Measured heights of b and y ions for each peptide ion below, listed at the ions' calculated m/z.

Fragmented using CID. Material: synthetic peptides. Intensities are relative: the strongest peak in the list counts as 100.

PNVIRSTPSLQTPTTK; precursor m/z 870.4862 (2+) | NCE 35
248.160|2 = y2;
311.171|5 = b3;
349.208|5 = y3;
424.255|12 = b4;
438.245|1 = y8++;
446.261|85 = y4;
476.764|2 = b9++;
533.306|8 = b10++;
537.295|7 = y10++;
547.309|28 = y5;
580.357|22 = b5;
597.336|18 = b11++;
647.859|19 = b12++;
667.389|8 = b6;
675.367|12 = y6;
696.386|16 = b13++;
715.404|12 = y13++;
746.910|10 = b14++;
768.436|41 = b7;
788.451|29 = y7;
875.483|1 = y8;
952.521|11 = b9;
972.536|52 = y9;
1065.605|25 = b10;
1073.584|13 = y10;
1160.616|11 = y11;
1193.664|78 = b11;
1294.711|100 = b12;
1316.717|10 = y12;
1391.764|1 = b13;
1429.801|2 = y13;
1492.812|8 = b14;
1593.859|5 = b15

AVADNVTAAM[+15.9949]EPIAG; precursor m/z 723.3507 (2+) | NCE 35
242.150|1 = b3;
260.160|3 = y3;
357.177|20 = b4;
357.213|20 = y4;
471.220|7 = b5;
486.256|21 = y5;
570.288|58 = b6;
633.291|42 = y6;
671.336|30 = b7;
704.328|100 = y7;
742.373|49 = b8;
775.365|61 = y8;
813.410|36 = b9;
876.413|86 = y9;
960.445|28 = b10;
975.482|6 = y10;
1089.488|46 = b11;
1089.525|46 = y11;
1186.541|2 = b12;
1204.551|8 = y12;
1275.589|1 = y13;
1299.625|16 = b13

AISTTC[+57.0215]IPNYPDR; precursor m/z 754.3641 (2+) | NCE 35
272.160|1 = b3;
290.146|1 = y2;
373.208|1 = b4;
381.182|1 = y6++;
387.199|33 = y3;
474.256|3 = b5;
517.740|1 = y8++;
550.262|8 = y4;
568.264|1 = y9++;
618.788|3 = y10++;
634.286|11 = b6;
662.304|29 = y11++;
664.305|3 = y5;
718.846|1 = y12++;
747.371|4 = b7;
761.358|100 = y6;
844.423|2 = b8;
874.442|24 = y7;
958.466|5 = b9;
1034.472|24 = y8;
1121.530|25 = b10;
1135.520|11 = y9;
1218.582|1 = b11;
1236.568|3 = y10;
1323.600|9 = y11;
1333.609|2 = b12

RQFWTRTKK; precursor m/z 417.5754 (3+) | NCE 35
143.087|1 = b2++;
147.113|8 = y1;
188.631|1 = y3++;
275.208|2 = y2;
285.167|2 = b2;
309.661|3 = b4++;
317.206|1 = y5++;
360.185|2 = b5++;
376.255|5 = y3;
410.245|9 = y6++;
432.235|6 = b3;
438.235|4 = b6++;
483.780|5 = y7++;
488.759|5 = b7++;
532.357|8 = y4;
547.809|1 = y8++;
552.807|100 = b8++;
618.315|1 = b4;
633.404|3 = y5;
719.362|1 = b5;
819.484|1 = y6;
966.552|1 = y7

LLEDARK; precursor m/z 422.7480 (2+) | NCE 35
147.113|5 = y1;
227.175|26 = b2;
245.143|2 = y4++;
303.214|3 = y2;
309.664|10 = y5++;
349.695|2 = b6++;
356.218|4 = b3;
366.206|33 = y6++;
374.251|20 = y3;
471.245|7 = b4;
489.278|23 = y4;
542.282|1 = b5;
618.321|100 = y5;
698.383|7 = b6;
731.405|11 = y6

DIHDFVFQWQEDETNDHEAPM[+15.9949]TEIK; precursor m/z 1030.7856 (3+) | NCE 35
364.174|1 = b6++;
366.177|8 = b3;
389.239|1 = y3;
437.708|1 = b7++;
481.204|15 = b4;
490.287|3 = y4;
501.738|1 = b8++;
536.261|4 = y9++;
593.774|1 = y10++;
594.777|1 = b9++;
628.273|23 = b5;
637.323|2 = y5;
650.796|2 = y11++;
701.319|7 = y12++;
727.341|35 = b6;
734.375|26 = y6;
765.841|16 = y13++;
780.841|3 = b12++;
805.412|16 = y7;
823.354|7 = y14++;
845.363|2 = b13++;
874.409|16 = b7;
887.875|8 = y15++;
895.886|3 = b14++;
934.455|19 = y8;
951.905|9 = y16++;
952.908|7 = b15++;
1002.468|25 = b8;
1010.421|18 = b16++;
1044.944|22 = y17++;
1071.514|8 = y9;
1078.951|7 = b17++;
1108.974|13 = y18++;
1143.472|11 = b18++;
1178.991|27 = b19++;
1182.508|100 = y19++;
1186.541|5 = y10;
1188.547|12 = b9;
1227.517|2 = b20++;
1232.042|46 = y20++;
1300.584|5 = y11;
1305.576|44 = y21++;
1316.606|9 = b10;
1351.559|1 = b22++;
1363.090|62 = y22++;
1401.631|5 = y12;
1416.080|8 = b23++;
1431.619|6 = y23++;
1445.648|4 = b11;
1472.622|8 = b24++;
1530.674|5 = y13;
1560.675|10 = b12;
1645.701|3 = y14;
1689.718|3 = b13;
1774.744|2 = y15;
1790.766|1 = b14;
1902.802|1 = y16;
1904.809|1 = b15

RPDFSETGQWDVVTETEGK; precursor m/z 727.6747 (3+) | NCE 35
204.134|1 = y2;
254.161|1 = b2;
282.137|1 = y5++;
302.148|1 = b5++;
333.177|3 = y3;
369.188|1 = b3;
382.195|1 = y7++;
417.193|1 = b7++;
431.729|1 = y8++;
434.225|10 = y4;
445.704|1 = b8++;
509.733|10 = b9++;
516.257|1 = b4;
563.267|14 = y5;
582.283|13 = y10++;
602.773|35 = b10++;
603.289|35 = b5;
646.312|5 = y11++;
660.286|39 = b11++;
664.315|42 = y6;
674.823|1 = y12++;
709.820|100 = b12++;
725.346|1 = y13++;
732.331|3 = b6;
759.355|57 = b13++;
763.383|52 = y7;
789.868|1 = y14++;
809.878|22 = b14++;
833.379|4 = b7;
833.384|4 = y15++;
862.452|14 = y8;
874.400|15 = b15++;
890.400|4 = b8;
924.924|11 = b16++;
964.431|1 = y17++;
977.479|25 = y9;
989.445|15 = b17++;
1012.958|1 = y18++;
1018.459|23 = b9;
1163.558|9 = y10;
1204.538|1 = b10;
1291.616|1 = y11;
1319.565|2 = b11;
1348.638|1 = y12;
1418.634|1 = b12;
1449.686|1 = y13;
1517.702|1 = b13